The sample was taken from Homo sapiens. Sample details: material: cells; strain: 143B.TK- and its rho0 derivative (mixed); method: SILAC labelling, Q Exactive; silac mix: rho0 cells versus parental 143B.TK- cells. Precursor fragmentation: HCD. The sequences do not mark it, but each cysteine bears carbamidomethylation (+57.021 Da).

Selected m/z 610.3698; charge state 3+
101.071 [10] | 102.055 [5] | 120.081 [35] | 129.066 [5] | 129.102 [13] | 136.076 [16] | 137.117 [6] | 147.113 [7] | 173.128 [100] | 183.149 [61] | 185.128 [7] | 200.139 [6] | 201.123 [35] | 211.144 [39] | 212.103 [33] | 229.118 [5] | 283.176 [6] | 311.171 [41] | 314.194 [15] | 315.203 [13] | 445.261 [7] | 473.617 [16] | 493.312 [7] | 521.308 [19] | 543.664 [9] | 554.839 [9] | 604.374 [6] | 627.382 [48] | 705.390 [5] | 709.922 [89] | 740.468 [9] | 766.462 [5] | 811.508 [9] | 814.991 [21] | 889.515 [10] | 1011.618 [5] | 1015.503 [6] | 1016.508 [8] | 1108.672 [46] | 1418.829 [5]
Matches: {"TVPLPNVPSIALPSKPAK": 0.99}
Backbone bonds with an ion: 11 of 17
Residues the ladder does not order: T1-V2, P5-N6, S9-I10, P13-K15, P16-A17
Identified fragments: y1-H2O 129.102 | y1 147.113 | a2 173.128 | PL-CO internal 183.149 | IA internal 185.128 | y2-H2O 200.139 | b2 201.123 | PL internal 211.144 | PN internal 212.103 | PNV internal 311.171 | y6^2 314.194 | y3 315.203 | PLPNV internal 521.308 | y16^3 543.664 | y11^2 554.839 | y12^2 604.374 | y6 627.382 | y14^2 709.922 | y7 740.468 | y15^2 766.462 | y8 811.508 | y16^2 814.991 | y10 1011.618 | y11 1108.672 | y14 1418.829